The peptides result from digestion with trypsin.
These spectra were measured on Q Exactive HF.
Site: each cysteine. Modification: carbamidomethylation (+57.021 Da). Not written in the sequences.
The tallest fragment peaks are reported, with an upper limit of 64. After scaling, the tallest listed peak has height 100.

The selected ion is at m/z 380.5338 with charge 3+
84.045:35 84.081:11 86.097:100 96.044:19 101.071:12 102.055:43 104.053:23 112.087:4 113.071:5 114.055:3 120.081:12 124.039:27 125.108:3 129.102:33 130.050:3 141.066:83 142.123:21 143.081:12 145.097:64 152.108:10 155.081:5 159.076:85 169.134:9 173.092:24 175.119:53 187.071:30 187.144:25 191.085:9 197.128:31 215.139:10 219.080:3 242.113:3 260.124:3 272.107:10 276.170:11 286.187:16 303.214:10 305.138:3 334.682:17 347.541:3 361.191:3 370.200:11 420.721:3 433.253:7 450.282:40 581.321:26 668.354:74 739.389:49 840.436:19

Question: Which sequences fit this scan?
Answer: GELTASMFKR - high

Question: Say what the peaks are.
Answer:
84.05 imm E-H2O
84.08 imm K-NH3
86.10 imm L/I
102.06 imm E
104.05 imm M
112.09 imm R-NH3
120.08 imm F
145.10 int TA-CO
152.11 y2²⁺
155.08 int TA-H2O
159.08 a2
173.09 int TA
175.12 y1
187.07 b2
187.14 int LT-CO
191.09 int SM-CO
197.13 int LT-H2O
215.14 int LT
219.08 int SM
242.11 int TAS-H2O
260.12 int TAS
276.17 int FK
286.19 y2-NH3
303.21 y2
334.68 y5²⁺
361.19 y6-H2O²⁺
370.20 y6²⁺
420.72 y7²⁺
433.25 y3-NH3
450.28 y3
581.32 y4
668.35 y5
739.39 y6
840.44 y7

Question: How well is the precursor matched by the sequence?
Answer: Theory gives m/z 380.5341; the error is then -0.8 ppm.

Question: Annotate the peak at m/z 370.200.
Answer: m/z: 370.200 | Ion: y6²⁺ | Description: the last 6 residues (ASMFKR), charge 2+

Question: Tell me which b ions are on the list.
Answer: b2.

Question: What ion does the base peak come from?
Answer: m/z 86.097, ion imm L/I, the immonium ion of leucine or isoleucine.